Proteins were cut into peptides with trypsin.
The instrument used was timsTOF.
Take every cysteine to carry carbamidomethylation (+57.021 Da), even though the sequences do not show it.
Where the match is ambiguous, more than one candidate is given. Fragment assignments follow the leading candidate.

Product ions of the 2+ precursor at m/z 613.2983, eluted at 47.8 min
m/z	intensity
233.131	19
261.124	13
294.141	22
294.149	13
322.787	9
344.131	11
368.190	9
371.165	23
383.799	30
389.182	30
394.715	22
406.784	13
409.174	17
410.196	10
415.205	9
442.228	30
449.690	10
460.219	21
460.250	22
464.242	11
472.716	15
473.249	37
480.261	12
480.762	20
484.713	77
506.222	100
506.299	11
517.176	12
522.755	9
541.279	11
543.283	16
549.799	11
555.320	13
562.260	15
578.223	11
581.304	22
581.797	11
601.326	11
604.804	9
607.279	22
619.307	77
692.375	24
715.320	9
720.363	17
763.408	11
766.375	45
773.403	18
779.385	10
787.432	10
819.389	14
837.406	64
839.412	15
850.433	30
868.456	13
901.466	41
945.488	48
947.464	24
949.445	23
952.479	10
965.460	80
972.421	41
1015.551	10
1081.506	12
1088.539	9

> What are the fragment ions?
y2+ 294.149, y3+ 409.174, y4+ 506.222, y5+ 619.307, y6+ 766.375, y7+ 837.406, y8+ 965.460, b2+ 261.124, b3+ 389.182, b4+ 460.219, b5+ 607.279, b6+ 720.363, y4-CH4SO+ 442.228, y7-H2O+ 819.389, y7-H2O++ 410.196, y8-CH4SO+ 901.466, y8-H2O+ 947.464, b3-H2O+ 371.165, b5-CH4SO+ 543.283, a2+ 233.131, a6+ 692.375, internal-LQAF 460.250

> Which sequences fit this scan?
M[+15.9949]LQAFLPDM[+15.9949]K, probability 99%